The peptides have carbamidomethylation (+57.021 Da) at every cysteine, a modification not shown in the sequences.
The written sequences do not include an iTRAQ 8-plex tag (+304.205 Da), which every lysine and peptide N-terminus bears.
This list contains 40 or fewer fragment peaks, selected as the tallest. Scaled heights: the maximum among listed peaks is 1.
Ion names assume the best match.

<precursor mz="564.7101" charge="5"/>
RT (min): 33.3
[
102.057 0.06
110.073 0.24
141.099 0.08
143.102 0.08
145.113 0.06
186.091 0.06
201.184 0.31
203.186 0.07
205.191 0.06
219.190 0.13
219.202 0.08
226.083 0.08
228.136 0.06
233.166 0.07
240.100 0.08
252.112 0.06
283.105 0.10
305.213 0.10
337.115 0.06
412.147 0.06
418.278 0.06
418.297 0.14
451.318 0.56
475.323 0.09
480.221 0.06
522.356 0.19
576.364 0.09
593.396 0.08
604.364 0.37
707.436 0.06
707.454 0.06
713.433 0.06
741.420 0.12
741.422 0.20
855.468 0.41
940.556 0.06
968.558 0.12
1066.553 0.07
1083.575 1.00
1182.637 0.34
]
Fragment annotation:
mz,ion
451.32,y1
522.36,y2
593.40,y3
707.44,y4
418.30,b1
475.32,b2
604.36,b3
741.42,b4
855.47,b5
968.56,b6
1083.58,b7
1182.64,b8
1066.55,b7-NH3
576.36,a3
940.56,a6
228.14,internal NI
480.22,internal HNID
102.06,Imm-E
110.07,Imm-H
305.21,tag ion
Putative peptide: LGEHNIDVLEGNEQFINAAK
Match confidence: secure, 99%
Alternatives: none in contention
Modifications: only the fixed ones; Calculated monoisotopic mass: 2818.5075 Da; Backbone bonds with an ion: 12 of 19; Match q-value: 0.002; Protein's organism: Sus scrofa; Stretches of unproven order: L9-I16

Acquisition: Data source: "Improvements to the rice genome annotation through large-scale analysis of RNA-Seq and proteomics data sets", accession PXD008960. Sampled organism(s): Oryza sativa. The proteins had been digested by trypsin.